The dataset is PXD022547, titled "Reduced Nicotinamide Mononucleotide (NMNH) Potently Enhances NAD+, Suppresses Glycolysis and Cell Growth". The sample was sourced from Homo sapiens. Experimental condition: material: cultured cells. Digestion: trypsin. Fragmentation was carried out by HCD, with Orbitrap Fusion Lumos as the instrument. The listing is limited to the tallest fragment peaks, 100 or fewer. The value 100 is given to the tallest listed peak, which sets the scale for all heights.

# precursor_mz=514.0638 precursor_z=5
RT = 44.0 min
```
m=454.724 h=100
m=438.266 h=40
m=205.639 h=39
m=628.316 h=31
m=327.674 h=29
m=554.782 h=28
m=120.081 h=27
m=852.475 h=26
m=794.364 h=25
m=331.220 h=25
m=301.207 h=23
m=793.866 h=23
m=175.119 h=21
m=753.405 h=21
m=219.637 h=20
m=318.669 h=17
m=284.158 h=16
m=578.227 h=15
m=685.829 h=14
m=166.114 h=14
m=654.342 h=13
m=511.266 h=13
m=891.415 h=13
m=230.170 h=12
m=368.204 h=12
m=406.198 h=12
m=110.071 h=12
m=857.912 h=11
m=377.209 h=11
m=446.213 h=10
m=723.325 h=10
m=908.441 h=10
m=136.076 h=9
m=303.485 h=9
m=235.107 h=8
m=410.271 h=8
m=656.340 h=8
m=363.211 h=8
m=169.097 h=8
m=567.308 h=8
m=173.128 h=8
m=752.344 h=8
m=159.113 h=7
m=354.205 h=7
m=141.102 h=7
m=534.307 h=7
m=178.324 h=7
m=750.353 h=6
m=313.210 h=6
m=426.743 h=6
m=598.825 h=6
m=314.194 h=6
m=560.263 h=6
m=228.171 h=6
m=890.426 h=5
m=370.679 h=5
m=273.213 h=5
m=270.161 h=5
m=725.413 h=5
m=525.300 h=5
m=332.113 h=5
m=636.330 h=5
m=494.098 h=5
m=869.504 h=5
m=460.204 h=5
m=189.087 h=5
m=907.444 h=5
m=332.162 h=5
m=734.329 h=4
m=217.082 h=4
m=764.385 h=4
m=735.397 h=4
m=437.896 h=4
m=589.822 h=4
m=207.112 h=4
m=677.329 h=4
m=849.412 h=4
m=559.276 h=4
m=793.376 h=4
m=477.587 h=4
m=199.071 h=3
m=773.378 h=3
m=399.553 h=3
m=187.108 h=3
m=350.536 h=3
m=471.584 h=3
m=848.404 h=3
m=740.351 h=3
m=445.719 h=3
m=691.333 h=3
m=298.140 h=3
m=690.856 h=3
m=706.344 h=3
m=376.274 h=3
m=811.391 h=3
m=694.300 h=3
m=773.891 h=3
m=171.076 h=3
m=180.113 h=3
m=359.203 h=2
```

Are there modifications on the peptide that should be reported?
Yes, as follows: a TMT 6/10/11-plex tag on K7.

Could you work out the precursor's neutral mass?
It comes to 2565.283 Da, via (m/z − 1.00728) × 5.

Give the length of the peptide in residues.
A total of 20 residues.

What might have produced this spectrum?
- AHESVVK(tmt)SEDFSLPAYMDRR 99%

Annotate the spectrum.
m/z 110.071: imm H
m/z 120.081: imm F
m/z 136.076: imm Y
m/z 141.102: int. PA-CO
m/z 159.113: int. SV-CO
m/z 166.114: y2(2+)
m/z 169.097: int. PA
m/z 175.119: y1
m/z 187.108: int. SV
m/z 189.087: int. ES-CO
m/z 199.071: int. ES-H2O
m/z 207.112: int. FS-CO
m/z 217.082: int. ES
m/z 230.170: intact tag
m/z 235.107: int. FS
m/z 303.485: y7(3+)
m/z 313.210: y2-H2O
m/z 314.194: y2-NH3
m/z 331.220: y2
m/z 332.162: int. PAY
m/z 370.679: y5(2+)
m/z 399.553: b9(3+)
m/z 406.198: y6(2+)
m/z 437.896: b10(3+)
m/z 445.719: y7-H2O(2+)
m/z 446.213: y7-NH3(2+)
m/z 454.724: y7(2+)
m/z 511.266: y8(2+)
m/z 525.300: b8-H2O(2+)
m/z 534.307: b8(2+)
m/z 554.782: y9(2+)
m/z 559.276: y4-H2O
m/z 560.263: y4-NH3
m/z 578.227: int. PAYMD
m/z 589.822: b9-H2O(2+)
m/z 598.825: b9(2+)
m/z 628.316: y10(2+)
m/z 656.340: b10(2+)
m/z 685.829: y11(2+)
m/z 723.325: y5-NH3
m/z 734.329: int. PAYMDR
m/z 740.351: y5
m/z 750.353: y12(2+)
m/z 764.385: b12-H2O(2+)
m/z 793.376: y6-H2O
m/z 793.866: y13(2+)
m/z 794.364: y6-NH3
m/z 811.391: y6
m/z 890.426: y7-H2O
m/z 891.415: y7-NH3
m/z 908.441: y7

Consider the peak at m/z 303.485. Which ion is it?
m/z 303.485 is assigned as y7(3+), that is, the last 7 residues (PAYMDRR), charge 3+.

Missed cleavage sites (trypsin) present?
n = 2; after K7 and R19.

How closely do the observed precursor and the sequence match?
m/z calculated: 514.0642. Resulting error: -0.9 ppm.

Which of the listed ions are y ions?
y1, y2, y5, y6, y7, y8, y9, y10, y11, y12 and y13.